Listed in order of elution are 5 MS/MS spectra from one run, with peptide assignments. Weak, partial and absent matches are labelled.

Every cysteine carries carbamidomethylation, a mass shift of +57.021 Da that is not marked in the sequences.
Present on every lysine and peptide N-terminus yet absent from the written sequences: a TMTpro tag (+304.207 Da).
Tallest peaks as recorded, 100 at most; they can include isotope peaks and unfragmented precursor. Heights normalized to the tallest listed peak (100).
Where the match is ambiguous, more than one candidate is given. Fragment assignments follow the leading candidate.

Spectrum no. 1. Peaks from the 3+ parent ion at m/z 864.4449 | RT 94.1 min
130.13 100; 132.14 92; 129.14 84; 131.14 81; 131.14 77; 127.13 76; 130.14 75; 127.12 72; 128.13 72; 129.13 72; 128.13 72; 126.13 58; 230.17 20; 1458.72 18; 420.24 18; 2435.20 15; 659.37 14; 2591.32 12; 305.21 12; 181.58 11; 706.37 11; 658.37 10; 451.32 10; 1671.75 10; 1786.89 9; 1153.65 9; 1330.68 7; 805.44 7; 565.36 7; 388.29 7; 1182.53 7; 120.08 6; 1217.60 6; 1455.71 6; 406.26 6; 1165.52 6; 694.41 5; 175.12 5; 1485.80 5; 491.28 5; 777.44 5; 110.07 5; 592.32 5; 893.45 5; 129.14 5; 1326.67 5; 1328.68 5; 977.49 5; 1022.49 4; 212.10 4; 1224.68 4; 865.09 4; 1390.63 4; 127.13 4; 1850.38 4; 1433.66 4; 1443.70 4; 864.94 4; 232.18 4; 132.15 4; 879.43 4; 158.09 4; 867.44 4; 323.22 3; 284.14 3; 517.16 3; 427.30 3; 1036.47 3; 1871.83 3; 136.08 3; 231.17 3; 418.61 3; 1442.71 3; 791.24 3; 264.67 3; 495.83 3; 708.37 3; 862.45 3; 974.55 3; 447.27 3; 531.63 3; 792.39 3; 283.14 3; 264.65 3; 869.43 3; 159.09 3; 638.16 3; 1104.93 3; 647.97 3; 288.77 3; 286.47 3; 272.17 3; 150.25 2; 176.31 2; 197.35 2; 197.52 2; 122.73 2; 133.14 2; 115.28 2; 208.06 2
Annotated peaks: no ion series assigned
Possible identities: unidentified

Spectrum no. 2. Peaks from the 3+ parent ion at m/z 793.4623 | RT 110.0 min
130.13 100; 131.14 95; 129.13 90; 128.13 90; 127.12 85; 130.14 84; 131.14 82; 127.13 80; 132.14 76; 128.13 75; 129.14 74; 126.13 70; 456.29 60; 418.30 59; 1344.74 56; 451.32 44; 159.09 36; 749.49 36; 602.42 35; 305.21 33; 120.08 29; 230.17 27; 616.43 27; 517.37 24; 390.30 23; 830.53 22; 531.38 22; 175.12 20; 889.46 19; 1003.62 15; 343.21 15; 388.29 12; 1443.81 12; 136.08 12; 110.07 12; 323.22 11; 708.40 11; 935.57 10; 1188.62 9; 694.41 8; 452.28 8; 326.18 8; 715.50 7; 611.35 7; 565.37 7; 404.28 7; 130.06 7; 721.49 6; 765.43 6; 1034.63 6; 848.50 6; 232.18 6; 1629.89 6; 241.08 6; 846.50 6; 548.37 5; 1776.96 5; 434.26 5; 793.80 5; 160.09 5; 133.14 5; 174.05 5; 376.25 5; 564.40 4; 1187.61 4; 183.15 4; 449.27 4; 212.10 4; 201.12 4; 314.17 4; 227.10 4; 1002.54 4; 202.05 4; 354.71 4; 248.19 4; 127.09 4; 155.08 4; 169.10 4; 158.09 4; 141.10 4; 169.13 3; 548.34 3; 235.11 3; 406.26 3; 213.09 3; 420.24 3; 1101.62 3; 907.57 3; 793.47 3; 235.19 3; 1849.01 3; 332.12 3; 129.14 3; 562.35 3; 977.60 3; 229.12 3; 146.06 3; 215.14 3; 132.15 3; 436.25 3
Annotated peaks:
m/z 175.12: y1
m/z 343.21: y3
m/z 456.29: y4
m/z 1003.62: y6
m/z 1344.74: y9
m/z 1443.81: y10
m/z 1629.89: y11
m/z 1776.96: y12
m/z 418.30: b1
m/z 531.38: b2
m/z 602.42: b3
m/z 749.49: b4
m/z 935.57: b5
m/z 1034.63: b6
m/z 158.09: y1-17
m/z 326.18: y3-17
m/z 1101.62: y7-17
m/z 390.30: a1
m/z 721.49: a4
m/z 907.57: a5
m/z 141.10: internal PA-28
m/z 169.10: internal PA
m/z 201.12: internal DI-28
m/z 227.10: internal PE
m/z 229.12: internal DI
m/z 548.34: internal DK
m/z 889.46: internal PEDKD
m/z 1002.54: internal PEDKDI
m/z 120.08: imm F
m/z 159.09: imm W
m/z 305.21: whole tag
m/z 126.13: tag reporter
m/z 127.12: tag reporter
m/z 127.13: tag reporter
m/z 128.13: tag reporter
m/z 128.13: tag reporter
m/z 129.13: tag reporter
m/z 129.14: tag reporter
m/z 129.14: tag reporter
m/z 130.13: tag reporter
m/z 130.14: tag reporter
m/z 131.14: tag reporter
m/z 131.14: tag reporter
m/z 132.14: tag reporter
m/z 132.15: tag reporter
m/z 133.14: tag reporter
m/z 160.09: imm W 13C
Possible identities: {"IIAFWVPEDKDIPAR": 0.99}
Precursor mass error: -0.2 ppm
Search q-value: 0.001

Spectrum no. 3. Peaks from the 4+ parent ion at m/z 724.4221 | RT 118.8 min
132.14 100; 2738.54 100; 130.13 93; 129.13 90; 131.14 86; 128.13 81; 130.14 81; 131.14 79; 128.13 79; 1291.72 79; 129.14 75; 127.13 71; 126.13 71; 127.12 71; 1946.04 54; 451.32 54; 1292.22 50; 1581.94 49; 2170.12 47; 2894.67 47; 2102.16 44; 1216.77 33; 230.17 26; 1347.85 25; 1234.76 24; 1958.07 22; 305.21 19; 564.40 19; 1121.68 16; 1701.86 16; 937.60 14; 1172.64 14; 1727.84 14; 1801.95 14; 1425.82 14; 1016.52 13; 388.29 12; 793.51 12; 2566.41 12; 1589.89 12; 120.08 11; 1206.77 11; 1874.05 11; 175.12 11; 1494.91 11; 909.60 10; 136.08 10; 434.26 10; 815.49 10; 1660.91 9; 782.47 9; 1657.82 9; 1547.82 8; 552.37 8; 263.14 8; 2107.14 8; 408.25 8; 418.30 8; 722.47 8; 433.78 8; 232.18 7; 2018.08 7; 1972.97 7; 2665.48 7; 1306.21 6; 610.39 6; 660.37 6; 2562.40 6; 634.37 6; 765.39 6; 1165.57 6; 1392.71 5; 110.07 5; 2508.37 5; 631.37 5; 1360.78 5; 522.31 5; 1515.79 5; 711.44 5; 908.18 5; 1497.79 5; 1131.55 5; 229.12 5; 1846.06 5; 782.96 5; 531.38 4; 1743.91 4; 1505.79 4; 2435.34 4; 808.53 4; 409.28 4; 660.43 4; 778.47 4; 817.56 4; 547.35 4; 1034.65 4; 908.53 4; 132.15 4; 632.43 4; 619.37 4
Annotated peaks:
m/z 451.32: y1
m/z 552.37: y2
m/z 722.47: y4
m/z 793.51: y5
m/z 908.53: y6
m/z 1172.64: y8
m/z 1547.82: y11
m/z 1660.91: y12
m/z 1958.07: y15
m/z 434.26: b1
m/z 433.78: b2^2
m/z 937.60: b3
m/z 1034.65: b4
m/z 1121.68: b5
m/z 1234.76: b6
m/z 1347.85: b7
m/z 1494.91: b8
m/z 1874.05: b11
m/z 2102.16: b13
m/z 909.60: a3
m/z 1206.77: a6
m/z 1846.06: a11
m/z 2894.67: precursor
m/z 120.08: imm F
m/z 305.21: whole tag
m/z 126.13: tag reporter
m/z 127.12: tag reporter
m/z 127.13: tag reporter
m/z 128.13: tag reporter
m/z 128.13: tag reporter
m/z 129.13: tag reporter
m/z 129.14: tag reporter
m/z 130.13: tag reporter
m/z 130.14: tag reporter
m/z 131.14: tag reporter
m/z 131.14: tag reporter
m/z 132.14: tag reporter
m/z 132.15: tag reporter
Possible identities: {"EKAPSIIFIDELDAIGTK + a sodium ion in place of a proton (+21.982 Da) (site open)": 0.90}

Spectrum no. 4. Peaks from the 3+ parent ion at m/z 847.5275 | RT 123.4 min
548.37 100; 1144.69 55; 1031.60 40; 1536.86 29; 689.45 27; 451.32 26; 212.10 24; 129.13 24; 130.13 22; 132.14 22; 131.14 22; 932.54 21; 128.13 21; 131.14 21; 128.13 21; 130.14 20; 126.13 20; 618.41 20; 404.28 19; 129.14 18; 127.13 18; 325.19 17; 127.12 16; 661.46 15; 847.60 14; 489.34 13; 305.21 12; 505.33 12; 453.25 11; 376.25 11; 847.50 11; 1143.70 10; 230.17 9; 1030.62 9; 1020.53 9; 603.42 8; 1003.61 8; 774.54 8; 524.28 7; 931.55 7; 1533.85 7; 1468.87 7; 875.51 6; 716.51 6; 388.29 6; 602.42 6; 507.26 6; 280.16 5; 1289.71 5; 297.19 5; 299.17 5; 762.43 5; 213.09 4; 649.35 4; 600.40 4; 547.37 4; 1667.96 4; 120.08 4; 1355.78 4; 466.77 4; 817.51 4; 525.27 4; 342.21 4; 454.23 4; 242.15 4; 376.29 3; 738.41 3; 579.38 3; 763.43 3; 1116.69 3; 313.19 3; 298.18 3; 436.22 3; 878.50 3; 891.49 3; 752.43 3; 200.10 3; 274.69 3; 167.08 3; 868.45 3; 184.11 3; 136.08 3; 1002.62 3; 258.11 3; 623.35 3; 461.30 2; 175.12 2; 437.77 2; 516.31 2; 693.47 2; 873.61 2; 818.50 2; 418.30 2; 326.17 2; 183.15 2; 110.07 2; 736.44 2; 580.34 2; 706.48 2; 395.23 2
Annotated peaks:
m/z 451.32: y1
m/z 548.37: y2
m/z 274.69: y2^2
m/z 661.46: y3
m/z 774.54: y4
m/z 873.61: y5
m/z 404.28: b1
m/z 505.33: b2
m/z 618.41: b3
m/z 689.45: b4
m/z 818.50: b5
m/z 875.51: b6
m/z 932.54: b7
m/z 1031.60: b8
m/z 1144.69: b9
m/z 1355.78: b11
m/z 1468.87: b12
m/z 1667.96: b14
m/z 600.40: b3-18
m/z 376.29: a1
m/z 1003.61: a8
m/z 1116.69: a9
m/z 184.11: internal PN-28
m/z 200.10: internal QA
m/z 212.10: internal PN
m/z 242.15: internal IQ
m/z 258.11: internal AQ[Deamidated]G
m/z 299.17: internal QAV
m/z 313.19: internal IQA
m/z 325.19: internal LPN
m/z 453.25: internal PNIQ
m/z 524.28: internal PNIQA
m/z 623.35: internal PNIQAV
m/z 305.21: whole tag
m/z 126.13: tag reporter
m/z 127.12: tag reporter
m/z 127.13: tag reporter
m/z 128.13: tag reporter
m/z 128.13: tag reporter
m/z 129.13: tag reporter
m/z 129.14: tag reporter
m/z 130.13: tag reporter
m/z 130.14: tag reporter
m/z 131.14: tag reporter
m/z 131.14: tag reporter
m/z 132.14: tag reporter
Possible identities: {"VTIAQ[Deamidated]GGVLPNIQAVLLPK": 0.80, "VTIAQGGVLPN[Deamidated]IQAVLLPK": 0.10, "another sequence or form": 0.10}

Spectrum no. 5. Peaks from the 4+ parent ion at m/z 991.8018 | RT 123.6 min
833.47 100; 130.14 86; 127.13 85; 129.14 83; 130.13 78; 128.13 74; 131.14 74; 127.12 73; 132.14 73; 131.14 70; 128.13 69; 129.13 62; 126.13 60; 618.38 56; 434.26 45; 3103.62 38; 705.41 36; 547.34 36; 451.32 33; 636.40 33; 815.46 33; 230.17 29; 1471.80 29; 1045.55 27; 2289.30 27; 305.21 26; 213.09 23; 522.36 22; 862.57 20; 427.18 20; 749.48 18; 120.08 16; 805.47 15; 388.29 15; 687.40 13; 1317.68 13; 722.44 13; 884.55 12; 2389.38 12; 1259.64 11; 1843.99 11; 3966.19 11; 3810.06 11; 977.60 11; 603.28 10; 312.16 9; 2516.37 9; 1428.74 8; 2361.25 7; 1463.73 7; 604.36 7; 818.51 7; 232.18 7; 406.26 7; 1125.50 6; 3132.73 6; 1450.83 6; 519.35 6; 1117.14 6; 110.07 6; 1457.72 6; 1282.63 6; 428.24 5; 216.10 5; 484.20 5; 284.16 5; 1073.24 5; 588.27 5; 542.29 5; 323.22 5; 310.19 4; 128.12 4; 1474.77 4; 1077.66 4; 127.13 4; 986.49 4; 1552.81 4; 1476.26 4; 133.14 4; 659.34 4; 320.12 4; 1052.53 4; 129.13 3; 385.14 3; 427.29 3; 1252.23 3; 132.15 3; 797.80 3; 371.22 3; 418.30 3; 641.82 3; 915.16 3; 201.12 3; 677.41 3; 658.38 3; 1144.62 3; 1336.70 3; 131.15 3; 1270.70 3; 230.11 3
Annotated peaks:
m/z 451.32: y1
m/z 522.36: y2
m/z 636.40: y3
m/z 749.48: y4
m/z 862.57: y5
m/z 977.60: y6
m/z 1471.80: y10
m/z 2289.30: y16
m/z 434.26: b1
m/z 547.34: b2
m/z 618.38: b3
m/z 705.41: b4
m/z 833.47: b5
m/z 1045.55: b7
m/z 1144.62: b8
m/z 1259.64: b9
m/z 1463.73: b11
m/z 687.40: b4-18
m/z 815.46: b5-18
m/z 406.26: a1
m/z 519.35: a2
m/z 677.41: a4
m/z 805.47: a5
m/z 201.12: internal SL
m/z 213.09: internal PD
m/z 216.10: internal SQ
m/z 312.16: internal PDV
m/z 320.12: internal DGF
m/z 427.18: internal PDVD
m/z 484.20: internal PDVDG
m/z 120.08: imm F
m/z 305.21: whole tag
m/z 126.13: tag reporter
m/z 127.12: tag reporter
m/z 127.13: tag reporter
m/z 127.13: tag reporter
m/z 128.12: tag reporter
m/z 128.13: tag reporter
m/z 128.13: tag reporter
m/z 129.13: tag reporter
m/z 129.13: tag reporter
m/z 129.14: tag reporter
m/z 130.13: tag reporter
m/z 130.14: tag reporter
m/z 131.14: tag reporter
m/z 131.14: tag reporter
m/z 131.15: tag reporter
m/z 132.14: tag reporter
m/z 132.15: tag reporter
m/z 133.14: tag reporter
Possible identities: {"ELASQPDVDGFLVGGASLKPEFVDIINAK with a sodium ion in place of a proton (+21.982 Da); the site is not settled": 0.90}

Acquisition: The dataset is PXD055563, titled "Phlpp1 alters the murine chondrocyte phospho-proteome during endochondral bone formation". The biological material was derived from Mus musculus. The sample: material: chondrocytes; extract: total protein (unenriched); fraction: 08. Peptides were produced with trypsin as the protease. The instrument was Orbitrap Fusion Lumos.